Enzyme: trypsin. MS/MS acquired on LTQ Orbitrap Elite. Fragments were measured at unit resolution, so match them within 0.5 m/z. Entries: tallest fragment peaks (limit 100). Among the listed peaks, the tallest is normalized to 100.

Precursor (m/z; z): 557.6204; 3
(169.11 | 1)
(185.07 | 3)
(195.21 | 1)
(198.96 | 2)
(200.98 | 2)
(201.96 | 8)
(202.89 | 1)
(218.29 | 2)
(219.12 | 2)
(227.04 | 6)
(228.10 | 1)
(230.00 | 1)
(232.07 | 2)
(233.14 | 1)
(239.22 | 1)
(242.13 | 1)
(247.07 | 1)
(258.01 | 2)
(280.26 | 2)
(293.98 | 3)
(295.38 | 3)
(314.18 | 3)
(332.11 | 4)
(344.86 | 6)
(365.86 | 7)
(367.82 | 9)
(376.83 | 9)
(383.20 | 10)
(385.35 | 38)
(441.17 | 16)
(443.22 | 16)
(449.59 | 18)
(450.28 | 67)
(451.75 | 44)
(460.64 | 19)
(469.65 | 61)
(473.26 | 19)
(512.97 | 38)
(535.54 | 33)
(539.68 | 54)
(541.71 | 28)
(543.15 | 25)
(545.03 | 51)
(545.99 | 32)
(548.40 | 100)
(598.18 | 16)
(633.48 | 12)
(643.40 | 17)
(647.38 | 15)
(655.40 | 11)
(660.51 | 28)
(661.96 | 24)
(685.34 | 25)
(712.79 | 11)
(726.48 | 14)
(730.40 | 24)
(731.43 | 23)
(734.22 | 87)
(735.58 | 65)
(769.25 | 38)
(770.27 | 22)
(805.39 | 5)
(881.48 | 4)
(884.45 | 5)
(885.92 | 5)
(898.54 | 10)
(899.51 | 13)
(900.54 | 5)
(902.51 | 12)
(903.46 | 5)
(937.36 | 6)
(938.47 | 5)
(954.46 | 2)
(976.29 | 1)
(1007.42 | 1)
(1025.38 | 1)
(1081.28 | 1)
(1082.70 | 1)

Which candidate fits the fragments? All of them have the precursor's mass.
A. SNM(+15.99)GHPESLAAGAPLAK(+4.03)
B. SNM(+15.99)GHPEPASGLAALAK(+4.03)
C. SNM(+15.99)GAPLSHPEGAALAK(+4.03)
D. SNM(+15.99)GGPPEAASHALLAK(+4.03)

The answer is B. Series b and y, matched ions: 10 for A, 21 for B, 8 for C and 6 for D.

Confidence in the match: confident
Ions assigned:
| m/z | ion |
|---|---|
| 734.22 | y8 |
| 735.58 | y15^2+ |
| 469.65 | b9^2+ |
| 451.75 | y10^2+ |
| 769.25 | b7 |
| 385.35 | b7^2+ |
| 512.97 | b10^2+ |
| 541.71 | b11^2+ |
| 543.15 | b5 |
| 661.96 | y14^2+ |
| 770.27 | b7 isotope |
| 460.64 | b9-NH3^2+ or b9-H2O^2+ |
| 598.18 | b12^2+ |
| 647.38 | y7 |
| 726.48 | y15-H2O^2+ |
| 902.51 | y10 |
| 633.48 | y13^2+ or b13^2+ |
| 367.82 | y8^2+ |
| 201.96 | b2 |
| 937.36 | b9 |
| 805.39 | y9 |
| 884.45 | y10-H2O |
| 903.46 | y10 isotope |
| 938.47 | b9 isotope |
| 332.11 | b3-NH3 |
| 185.07 | b2-NH3 |